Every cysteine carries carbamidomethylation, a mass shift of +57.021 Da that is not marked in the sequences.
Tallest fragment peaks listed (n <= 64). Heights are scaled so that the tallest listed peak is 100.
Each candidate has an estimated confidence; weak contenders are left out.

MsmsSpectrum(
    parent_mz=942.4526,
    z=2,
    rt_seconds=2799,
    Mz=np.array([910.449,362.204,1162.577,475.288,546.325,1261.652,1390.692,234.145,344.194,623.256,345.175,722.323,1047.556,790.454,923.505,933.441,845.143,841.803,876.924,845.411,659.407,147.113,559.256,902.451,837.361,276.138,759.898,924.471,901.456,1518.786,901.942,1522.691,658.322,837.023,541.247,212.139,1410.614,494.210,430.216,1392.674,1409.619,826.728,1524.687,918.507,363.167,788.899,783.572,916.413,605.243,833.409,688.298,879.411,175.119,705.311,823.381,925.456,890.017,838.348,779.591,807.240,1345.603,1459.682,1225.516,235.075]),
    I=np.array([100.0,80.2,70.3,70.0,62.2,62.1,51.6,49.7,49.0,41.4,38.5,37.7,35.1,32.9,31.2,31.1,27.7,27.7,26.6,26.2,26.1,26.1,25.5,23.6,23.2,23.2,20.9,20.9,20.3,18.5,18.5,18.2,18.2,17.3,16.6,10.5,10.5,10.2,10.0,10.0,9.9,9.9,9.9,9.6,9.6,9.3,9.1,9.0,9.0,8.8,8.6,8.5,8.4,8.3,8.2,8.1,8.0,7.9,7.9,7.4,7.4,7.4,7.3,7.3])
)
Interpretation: MSM(+15.99)KEVDEQMLAIQSK [80%]; or M(+15.99)SMKEVDEQMLAIQSK [20%]
Localization is not certain.
Observed mass: 1882.891 Da
Peak assignments for the first candidate: y1 +K = 147.11; y2 +S = 234.15; y3 +Q = 362.20; y4 +I = 475.29; y5 +A = 546.33; y6 +L = 659.41; y7 +M = 790.45; y8 +Q = 918.51; y9 +E = 1047.56; y10 +D = 1162.58; y11 +V = 1261.65; y12 +E = 1390.69; y13 +K = 1518.79; y13²⁺ = 759.90; y14²⁺ +M(+15.99) = 833.41; y15²⁺ +S = 876.92; b4 = 494.21; b5 +E = 623.26; b6 +V = 722.32; b7 +D = 837.36; b12 = 1409.62; b12²⁺ = 705.31; b13 +I = 1522.69; y3-H2O = 344.19; y3-NH3 = 345.18; b4-CH4SO = 430.22; b5-CH4SO = 559.26; b5-H2O = 605.24; b6-CH4SO = 658.32; precursor-CH4SO²⁺ = 910.45; precursor-H2O²⁺ = 933.44; internal SM(+15.99) = 235.08; internal M(+15.99)K = 276.14; internal SM(+15.99)K = 363.17; b12+i = 1410.61

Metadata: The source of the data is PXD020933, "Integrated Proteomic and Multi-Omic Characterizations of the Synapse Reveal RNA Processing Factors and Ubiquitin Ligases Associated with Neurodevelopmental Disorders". The study covers Homo sapiens and Mus musculus. The sample was digested using trypsin. Fragment spectra were generated by HCD and measured on Q Exactive.